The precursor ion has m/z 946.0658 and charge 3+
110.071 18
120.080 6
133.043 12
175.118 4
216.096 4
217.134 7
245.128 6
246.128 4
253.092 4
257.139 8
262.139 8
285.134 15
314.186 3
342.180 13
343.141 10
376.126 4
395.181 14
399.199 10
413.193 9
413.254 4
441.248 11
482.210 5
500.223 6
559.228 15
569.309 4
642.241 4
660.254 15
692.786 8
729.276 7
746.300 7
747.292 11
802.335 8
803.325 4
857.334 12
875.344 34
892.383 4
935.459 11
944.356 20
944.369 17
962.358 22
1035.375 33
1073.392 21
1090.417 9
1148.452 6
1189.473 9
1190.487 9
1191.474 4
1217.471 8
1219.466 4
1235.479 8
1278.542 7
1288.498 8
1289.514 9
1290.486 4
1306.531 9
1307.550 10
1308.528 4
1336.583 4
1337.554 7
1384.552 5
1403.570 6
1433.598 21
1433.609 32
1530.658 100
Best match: HFQSC[+57.0215]SQC[+57.0215]LSAPPFVQC[+57.0215]GWC[+57.0215]HDK
Reliability: 99%
Modified residues: carbamidomethylation on C5, carbamidomethylation on C8, carbamidomethylation on C17 and carbamidomethylation on C20
Chemical formula: C121H174N36O36S4
Precursor mass error: -0.7 ppm
Bond coverage: 18 of 22
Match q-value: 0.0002
Neutral mass: 2835.176 Da
Residues whose order the peaks leave open: H1-F2, P13-F14, G18-W19, D22-K23
Ions assigned: 262.139: y2 +DK; 399.199: y3 +H; 559.228: y4 +C[+57.0215]; 802.335: y6 +GW; 962.358: y7 +C[+57.0215]; 1090.417: y8 +Q; 1189.473: y9 +V; 1433.609: y11 +PF; 1530.658: y12 +P; 285.134: b2 +HF; 413.193: b3 +Q; 500.223: b4 +S; 660.254: b5 +C[+57.0215]; 747.292: b6 +S; 875.344: b7 +Q; 1035.375: b8 +C[+57.0215]; 1148.452: b9 +L; 1235.479: b10 +S; 1306.531: b11 +A; 1403.570: b12 +P; 944.356: y7-H2O; 1073.392: y8-NH3; 395.181: b3-H2O; 482.210: b4-H2O; 642.241: b5-H2O; 729.276: b6-H2O; 857.334: b7-H2O; 1217.471: b10-H2O; 1288.498: b11-H2O; 1289.514: b11-NH3; 257.139: a2; 216.096: internal-QS; 217.134: internal-PF-CO; 245.128: internal-PF; 253.092: internal-HD; 342.180: internal-PPF; 376.126: internal-QSC[+57.0215]; 441.248: internal-PPFV; 569.309: internal-PPFVQ; 110.071: immonium H; 120.080: immonium F; 133.043: immonium C(cam)

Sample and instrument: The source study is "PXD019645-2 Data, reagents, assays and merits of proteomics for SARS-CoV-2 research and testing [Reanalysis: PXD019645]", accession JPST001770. The sample was digested using trypsin. Spectra were acquired on Orbitrap Fusion Lumos.